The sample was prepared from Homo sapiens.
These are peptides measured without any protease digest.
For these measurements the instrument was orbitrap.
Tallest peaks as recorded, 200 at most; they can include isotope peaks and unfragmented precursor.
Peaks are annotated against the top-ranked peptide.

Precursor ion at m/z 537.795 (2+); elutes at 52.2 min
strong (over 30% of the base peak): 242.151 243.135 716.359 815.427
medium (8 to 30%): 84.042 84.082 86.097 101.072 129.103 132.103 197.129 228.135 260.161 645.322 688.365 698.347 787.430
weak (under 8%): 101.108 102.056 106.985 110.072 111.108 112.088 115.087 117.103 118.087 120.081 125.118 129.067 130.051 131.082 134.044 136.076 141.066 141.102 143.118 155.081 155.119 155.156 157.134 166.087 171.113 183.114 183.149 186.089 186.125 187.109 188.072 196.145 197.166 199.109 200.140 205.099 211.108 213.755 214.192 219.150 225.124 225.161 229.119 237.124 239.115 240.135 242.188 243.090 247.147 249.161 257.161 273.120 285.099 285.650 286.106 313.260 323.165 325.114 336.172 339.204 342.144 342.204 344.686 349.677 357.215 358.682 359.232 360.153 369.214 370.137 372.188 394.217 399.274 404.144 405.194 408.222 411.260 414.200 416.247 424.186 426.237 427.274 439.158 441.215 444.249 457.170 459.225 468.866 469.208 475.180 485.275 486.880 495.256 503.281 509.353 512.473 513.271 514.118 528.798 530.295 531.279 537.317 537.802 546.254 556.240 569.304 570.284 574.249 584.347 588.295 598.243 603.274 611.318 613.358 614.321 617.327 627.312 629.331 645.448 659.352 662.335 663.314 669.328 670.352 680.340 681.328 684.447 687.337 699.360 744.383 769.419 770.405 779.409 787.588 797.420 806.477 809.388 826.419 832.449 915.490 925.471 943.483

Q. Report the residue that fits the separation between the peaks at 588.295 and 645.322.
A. The gap amounts to 57.027; the matching residue is glycine (G) at residue mass 57.021.

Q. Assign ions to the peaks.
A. 132.103 y1 +L, 260.161 y2 +Q, 359.232 y3 +V, 242.188 b2 +KL, 357.215 b3 +D, 444.249 b4 +S, 531.279 b5 +S, 588.295 b6 +G, 645.322 b7 +G, 323.165 b7++, 716.359 b8 +A, 358.682 b8++, 815.427 b9 +V, 408.222 b9++, 943.483 b10 +Q, 242.151 y2-H2O, 243.135 y2-NH3, 342.204 y3-NH3, 614.321 y7-NH3, 225.161 b2-NH3, 339.204 b3-H2O, 426.237 b4-H2O, 513.271 b5-H2O, 570.284 b6-H2O, 285.650 b6-H2O++, 627.312 b7-H2O, 698.347 b8-H2O, 349.677 b8-H2O++, 797.420 b9-H2O, 925.471 b10-H2O, 101.108 a1, 214.192 a2, 503.281 a5, 617.327 a7, 688.365 a8, 787.430 a9, 915.490 a10, 129.067 GA internal, 143.118 AV-CO internal, 171.113 AV internal, 186.089 GGA internal, 200.140 VQ-CO internal, 228.135 VQ internal, 229.119 LD internal, 273.120 SGGA internal, 84.082 K-NH3 immonium, 86.097 L/I immonium, 101.072 Q immonium

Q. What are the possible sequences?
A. KLDSSGGAVQL
Probability correct: 99%

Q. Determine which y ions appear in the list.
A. y1, y2 and y3.

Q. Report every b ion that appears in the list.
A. b2, b3, b4, b5, b6, b7, b8, b9 and b10.